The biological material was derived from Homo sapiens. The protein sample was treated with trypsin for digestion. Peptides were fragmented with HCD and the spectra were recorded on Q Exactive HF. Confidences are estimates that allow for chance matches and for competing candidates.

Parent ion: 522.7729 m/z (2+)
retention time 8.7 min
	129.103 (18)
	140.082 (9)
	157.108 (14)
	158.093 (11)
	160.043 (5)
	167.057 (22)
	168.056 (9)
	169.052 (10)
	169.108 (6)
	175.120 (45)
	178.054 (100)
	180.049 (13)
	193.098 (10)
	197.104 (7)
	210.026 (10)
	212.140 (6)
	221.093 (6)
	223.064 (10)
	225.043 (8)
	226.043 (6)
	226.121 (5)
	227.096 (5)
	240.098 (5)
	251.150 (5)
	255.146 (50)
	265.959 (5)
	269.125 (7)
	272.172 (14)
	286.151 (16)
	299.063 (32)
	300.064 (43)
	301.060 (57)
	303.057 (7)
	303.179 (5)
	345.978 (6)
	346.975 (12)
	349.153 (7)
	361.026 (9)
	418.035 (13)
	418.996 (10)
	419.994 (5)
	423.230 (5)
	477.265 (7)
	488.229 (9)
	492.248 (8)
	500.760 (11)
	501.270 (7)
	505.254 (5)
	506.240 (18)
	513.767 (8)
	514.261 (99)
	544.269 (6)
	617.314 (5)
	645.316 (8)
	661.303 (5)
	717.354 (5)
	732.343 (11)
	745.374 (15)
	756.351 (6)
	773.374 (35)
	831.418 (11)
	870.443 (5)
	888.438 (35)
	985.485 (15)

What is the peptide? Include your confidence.
RGVAC[+57.0215]TQPR (prob. 99%)

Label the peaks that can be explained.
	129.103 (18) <?>
	140.082 (9) <?>
	157.108 (14) <y1-H2O>
	158.093 (11) <y1-NH3>
	160.043 (5) <?>
	167.057 (22) <?>
	168.056 (9) <?>
	169.052 (10) <?>
	169.108 (6) <?>
	175.120 (45) <y1>
	178.054 (100) <?>
	180.049 (13) <?>
	193.098 (10) <?>
	197.104 (7) <b2-NH3>
	210.026 (10) <?>
	212.140 (6) <?>
	221.093 (6) <?>
	223.064 (10) <?>
	225.043 (8) <?>
	226.043 (6) <?>
	226.121 (5) <?>
	227.096 (5) <?>
	240.098 (5) <?>
	251.150 (5) <?>
	255.146 (50) <y2-NH3>
	265.959 (5) <?>
	269.125 (7) <?>
	272.172 (14) <y2>
	286.151 (16) <?>
	299.063 (32) <?>
	300.064 (43) <?>
	301.060 (57) <?>
	303.057 (7) <?>
	303.179 (5) <?>
	345.978 (6) <?>
	346.975 (12) <?>
	349.153 (7) <?>
	361.026 (9) <?>
	418.035 (13) <?>
	418.996 (10) <?>
	419.994 (5) <?>
	423.230 (5) <?>
	477.265 (7) <?>
	488.229 (9) <?>
	492.248 (8) <?>
	500.760 (11) <?>
	501.270 (7) <y4>
	505.254 (5) <?>
	506.240 (18) <?>
	513.767 (8) <prec-H2O++>
	514.261 (99) <prec-NH3++>
	544.269 (6) <b5>
	617.314 (5) <?>
	645.316 (8) <b6>
	661.303 (5) <y5>
	717.354 (5) <?>
	732.343 (11) <y6>
	745.374 (15) <a7>
	756.351 (6) <b7-NH3>
	773.374 (35) <b7>
	831.418 (11) <y7>
	870.443 (5) <?>
	888.438 (35) <y8>
	985.485 (15) <?>

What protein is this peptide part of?
ATP-dependent RNA helicase DHX15 (DHX15, O43143), residues 186 to 194.

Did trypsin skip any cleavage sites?
missed=1; after R1.

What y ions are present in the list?
y1, y2, y4, y5, y6, y7 and y8.

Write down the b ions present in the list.
b5, b6 and b7.